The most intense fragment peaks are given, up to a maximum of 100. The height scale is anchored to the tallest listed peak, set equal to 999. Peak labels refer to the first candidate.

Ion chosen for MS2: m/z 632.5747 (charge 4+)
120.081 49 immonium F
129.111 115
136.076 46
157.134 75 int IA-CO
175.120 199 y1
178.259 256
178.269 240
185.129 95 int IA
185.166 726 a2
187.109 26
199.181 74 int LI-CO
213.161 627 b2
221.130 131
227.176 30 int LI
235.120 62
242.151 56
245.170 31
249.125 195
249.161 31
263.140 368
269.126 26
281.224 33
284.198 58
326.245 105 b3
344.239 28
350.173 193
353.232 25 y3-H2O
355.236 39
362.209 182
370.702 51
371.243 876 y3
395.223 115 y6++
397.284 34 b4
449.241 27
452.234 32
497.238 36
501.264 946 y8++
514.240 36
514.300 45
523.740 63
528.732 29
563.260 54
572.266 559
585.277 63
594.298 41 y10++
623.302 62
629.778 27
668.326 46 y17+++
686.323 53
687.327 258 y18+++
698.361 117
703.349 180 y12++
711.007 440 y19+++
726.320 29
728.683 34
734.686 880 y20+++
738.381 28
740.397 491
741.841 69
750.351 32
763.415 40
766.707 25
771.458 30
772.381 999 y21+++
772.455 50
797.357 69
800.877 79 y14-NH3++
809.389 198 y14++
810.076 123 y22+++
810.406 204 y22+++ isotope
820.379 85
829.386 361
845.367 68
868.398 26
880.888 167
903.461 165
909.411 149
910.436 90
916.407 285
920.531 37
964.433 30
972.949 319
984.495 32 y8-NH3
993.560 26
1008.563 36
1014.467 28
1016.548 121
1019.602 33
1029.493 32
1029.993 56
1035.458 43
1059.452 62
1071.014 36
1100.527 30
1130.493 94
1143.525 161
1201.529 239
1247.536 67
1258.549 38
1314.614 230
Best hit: VLIAAGNRDPDAFADPDRFDPVR (99%)
Modified residues: none
Chemical formula: C111H171N33O35
Calculated monoisotopic mass: 2526.2615 Da
Mass error: +3.2 ppm
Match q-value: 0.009
Source protein: Cytochrome P450 monooxygenase protein (RHE_PD00251, Q8KLD8)
Organism: Rhizobium etli

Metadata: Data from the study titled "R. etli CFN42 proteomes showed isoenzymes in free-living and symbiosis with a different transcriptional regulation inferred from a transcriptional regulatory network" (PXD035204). Sampled organism(s): Rhizobium etli CFN 42. Sample details: strain: CFN42; material: bacteroids from root nodules; setting: symbiosis with Phaseolus vulgaris; time: 18 days post-inoculation. Cleaved with trypsin. Fragment spectra were generated by HCD and measured on LTQ.